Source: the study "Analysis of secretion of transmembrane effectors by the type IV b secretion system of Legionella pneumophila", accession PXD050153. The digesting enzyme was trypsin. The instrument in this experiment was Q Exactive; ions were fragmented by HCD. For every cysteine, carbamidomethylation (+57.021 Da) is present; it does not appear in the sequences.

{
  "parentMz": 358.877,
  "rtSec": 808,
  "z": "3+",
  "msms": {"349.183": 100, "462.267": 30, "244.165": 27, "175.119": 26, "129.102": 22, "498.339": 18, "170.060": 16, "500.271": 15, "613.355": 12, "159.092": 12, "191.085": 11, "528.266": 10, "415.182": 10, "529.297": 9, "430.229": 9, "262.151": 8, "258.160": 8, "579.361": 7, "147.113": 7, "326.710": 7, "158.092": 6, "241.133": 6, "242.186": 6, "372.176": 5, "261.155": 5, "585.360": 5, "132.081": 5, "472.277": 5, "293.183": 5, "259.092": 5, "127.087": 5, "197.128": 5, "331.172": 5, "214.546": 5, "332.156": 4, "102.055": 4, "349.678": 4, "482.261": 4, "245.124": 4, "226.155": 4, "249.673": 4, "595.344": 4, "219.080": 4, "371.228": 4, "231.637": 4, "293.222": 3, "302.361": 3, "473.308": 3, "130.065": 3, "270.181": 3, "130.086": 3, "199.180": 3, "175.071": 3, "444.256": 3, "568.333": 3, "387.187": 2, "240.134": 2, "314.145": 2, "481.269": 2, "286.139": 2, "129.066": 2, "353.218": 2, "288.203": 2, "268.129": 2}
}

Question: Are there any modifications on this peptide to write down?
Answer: None.

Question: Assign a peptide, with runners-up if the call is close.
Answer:
  IKEEIISSR - firm

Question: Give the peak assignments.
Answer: 349.18: y3, 462.27: y4, 175.12: y1, 500.27: b4, 613.36: b5, 262.15: y2, 158.09: y1-NH3, 242.19: b2, 372.18: internal EEI, 585.36: a5, 472.28: a4, 259.09: internal EE, 331.17: y3-H2O, 332.16: y3-NH3, 102.06: immonium E, 482.26: b4-H2O, 245.12: y2-NH3, 595.34: b5-H2O, 371.23: b3, 231.64: y4²⁺, 175.07: internal SS, 444.26: y4-H2O, 387.19: internal KEE, 481.27: y8²⁺, 353.22: b3-H2O

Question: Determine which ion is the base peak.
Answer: m/z 349.183 is due to y3, that is, the last 3 residues (SSR), charge 1+.

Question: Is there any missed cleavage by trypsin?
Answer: No cut occurred after K2, so the count is 1.

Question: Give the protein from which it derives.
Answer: TIGR01777 family protein (JBK99_06135, A0AAN5Q259), residues 80 to 88; number of other genes with the same peptide: 4.

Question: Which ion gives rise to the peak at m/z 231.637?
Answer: The peak at m/z 231.637 comes from y4²⁺, that is, the last 4 residues (ISSR), charge 2+.